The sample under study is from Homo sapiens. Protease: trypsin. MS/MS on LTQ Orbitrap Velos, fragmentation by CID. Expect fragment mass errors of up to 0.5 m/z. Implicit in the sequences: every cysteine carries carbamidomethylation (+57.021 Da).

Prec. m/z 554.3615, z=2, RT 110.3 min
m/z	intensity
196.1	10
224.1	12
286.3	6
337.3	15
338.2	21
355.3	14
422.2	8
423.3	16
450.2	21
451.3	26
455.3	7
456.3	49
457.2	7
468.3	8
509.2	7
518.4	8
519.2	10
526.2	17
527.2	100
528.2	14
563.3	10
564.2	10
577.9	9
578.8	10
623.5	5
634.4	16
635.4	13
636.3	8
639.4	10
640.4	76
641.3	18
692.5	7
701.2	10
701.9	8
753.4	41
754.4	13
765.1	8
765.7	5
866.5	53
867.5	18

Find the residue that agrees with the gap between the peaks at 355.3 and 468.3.
Observed difference: 113.0. Matching residue: leucine or isoleucine (L/I). Residue mass: 113.1.

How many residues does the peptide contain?
10 residues.

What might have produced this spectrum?
- QLLLIAGLTR[+10.0083] (very strong)

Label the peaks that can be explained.
527.2 y5
640.4 y6
866.5 y8
456.3 y4
753.4 y7
451.3 b4-NH3
450.2 b4-H2O
338.2 b3-NH3
641.3 y6 M+1
867.5 y8 M+1
634.4 b6-H2O
337.3 b3-H2O
355.3 b3
528.2 y5 M+1
754.4 y7 M+1
224.1 b2-H2O
564.2 b5-NH3
563.3 b5-H2O
468.3 b4
457.2 y4 M+1
692.5 b7-NH3
509.2 y5-H2O
286.3 y2

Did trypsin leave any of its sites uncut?
The peptide contains none.

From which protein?
Cell division cycle protein 23 homolog (CDC23, Q9UJX2), residues 35 to 44.

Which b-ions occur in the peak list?
b3 and b4.

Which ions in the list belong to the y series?
y2, y4, y5, y6, y7 and y8.